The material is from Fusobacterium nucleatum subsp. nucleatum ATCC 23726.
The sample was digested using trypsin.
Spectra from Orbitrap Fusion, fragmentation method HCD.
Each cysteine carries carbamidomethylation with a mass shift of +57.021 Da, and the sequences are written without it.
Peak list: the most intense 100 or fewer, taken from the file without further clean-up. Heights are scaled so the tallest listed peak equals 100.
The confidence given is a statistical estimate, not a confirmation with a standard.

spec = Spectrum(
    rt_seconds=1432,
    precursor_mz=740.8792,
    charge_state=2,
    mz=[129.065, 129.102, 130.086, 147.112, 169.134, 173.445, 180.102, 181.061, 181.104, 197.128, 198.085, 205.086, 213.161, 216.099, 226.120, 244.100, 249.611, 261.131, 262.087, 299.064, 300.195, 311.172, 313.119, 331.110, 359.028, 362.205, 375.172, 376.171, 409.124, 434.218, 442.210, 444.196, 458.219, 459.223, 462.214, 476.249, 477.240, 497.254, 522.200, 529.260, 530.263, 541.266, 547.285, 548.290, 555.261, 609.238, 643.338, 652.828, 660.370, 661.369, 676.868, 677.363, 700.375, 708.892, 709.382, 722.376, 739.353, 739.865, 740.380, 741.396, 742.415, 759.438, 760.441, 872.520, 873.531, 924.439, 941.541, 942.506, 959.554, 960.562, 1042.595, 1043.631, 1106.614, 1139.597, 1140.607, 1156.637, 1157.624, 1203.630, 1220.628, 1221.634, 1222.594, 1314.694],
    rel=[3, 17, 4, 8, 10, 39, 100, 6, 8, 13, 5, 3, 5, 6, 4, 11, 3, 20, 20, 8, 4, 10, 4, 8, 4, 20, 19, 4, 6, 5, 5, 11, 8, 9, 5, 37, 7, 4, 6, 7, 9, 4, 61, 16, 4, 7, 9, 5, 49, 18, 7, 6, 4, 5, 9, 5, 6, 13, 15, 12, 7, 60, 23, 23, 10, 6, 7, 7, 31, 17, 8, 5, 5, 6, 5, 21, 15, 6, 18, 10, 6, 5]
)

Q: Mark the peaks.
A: 147.112 = y1 +K, 362.205 = y3 +TN, 476.249 = y4 +N, 547.285 = y5 +A, 660.370 = y6 +I, 759.438 = y7 +V, 872.520 = y8 +I, 959.554 = y9 +S, 1220.628 = y11 +NM[Oxidation], 261.131 = b2 +LM[Oxidation], 375.172 = b3 +N, 522.200 = b4 +M[Oxidation], 609.238 = b5 +S, 129.102 = y1-H2O, 130.086 = y1-NH3, 459.223 = y4-NH3, 530.263 = y5-NH3, 643.338 = y6-NH3, 941.541 = y9-H2O, 1042.595 = y10-CH4SO, 1156.637 = y11-CH4SO, 197.128 = b2-CH4SO, 311.172 = b3-CH4SO, 213.161 = int(IV), 216.099 = int(NT), 262.087 = int(M[Oxidation]N), 300.195 = int(SIV), 409.124 = int(M[Oxidation]NM[Oxidation]), 548.290 = y5 isotope, 661.369 = y6 isotope, 760.441 = y7 isotope, 873.531 = y8 isotope, 960.562 = y9 isotope, 1221.634 = y11 isotope

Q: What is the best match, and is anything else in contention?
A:
1) LM[Oxidation]NM[Oxidation]SIVIANTNK: 99%

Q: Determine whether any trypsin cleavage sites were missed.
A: No missed cleavages.

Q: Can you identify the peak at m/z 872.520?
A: m/z 872.520 corresponds to y8, i.e. the last 8 residues (IVIANTNK), charge 1+.

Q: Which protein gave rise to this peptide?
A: Galactokinase (galK, D5RCY3), residues 203 to 215.